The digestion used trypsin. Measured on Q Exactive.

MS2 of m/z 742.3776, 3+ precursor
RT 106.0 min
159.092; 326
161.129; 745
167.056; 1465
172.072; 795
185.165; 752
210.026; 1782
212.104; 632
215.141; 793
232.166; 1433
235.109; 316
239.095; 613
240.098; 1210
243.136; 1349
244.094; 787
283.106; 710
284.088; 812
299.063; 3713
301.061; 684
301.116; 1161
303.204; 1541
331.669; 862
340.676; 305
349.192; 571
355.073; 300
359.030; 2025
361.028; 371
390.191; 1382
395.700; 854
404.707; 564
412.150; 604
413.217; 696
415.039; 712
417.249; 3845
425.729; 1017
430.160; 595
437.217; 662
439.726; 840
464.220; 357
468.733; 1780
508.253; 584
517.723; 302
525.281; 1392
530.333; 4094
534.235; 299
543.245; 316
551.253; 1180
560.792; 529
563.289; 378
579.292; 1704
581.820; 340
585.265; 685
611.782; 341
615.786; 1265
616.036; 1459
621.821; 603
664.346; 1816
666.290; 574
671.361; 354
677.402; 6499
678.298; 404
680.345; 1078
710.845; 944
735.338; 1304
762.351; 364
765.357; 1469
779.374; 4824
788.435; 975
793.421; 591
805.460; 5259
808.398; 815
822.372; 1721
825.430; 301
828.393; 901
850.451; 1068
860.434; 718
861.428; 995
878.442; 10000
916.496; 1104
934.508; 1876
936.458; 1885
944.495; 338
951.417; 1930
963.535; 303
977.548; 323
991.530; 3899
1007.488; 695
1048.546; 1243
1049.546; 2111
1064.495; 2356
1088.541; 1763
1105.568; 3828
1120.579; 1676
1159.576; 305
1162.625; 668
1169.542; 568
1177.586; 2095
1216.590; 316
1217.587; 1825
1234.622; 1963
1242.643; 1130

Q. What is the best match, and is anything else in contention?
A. {"HVAEAATQQLLLQSGDVDMAK": "99%"}

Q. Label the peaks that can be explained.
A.
331.67 b(7)-H2O^2
340.68 b(7)^2
349.19 y(3)
395.70 b(8)-H2O^2
404.71 b(8)^2
437.22 b(4)
464.22 y(4)
468.73 b(9)^2
508.25 b(5)
525.28 b(10)^2
563.29 y(5)
579.29 b(6)
581.82 b(11)^2
680.35 b(7)
735.34 y(7)
808.40 b(8)
822.37 y(8)
850.45 y(16)-H2O^2
936.46 b(9)
1049.55 b(10)
1159.58 y(11)-NH3
1162.63 b(11)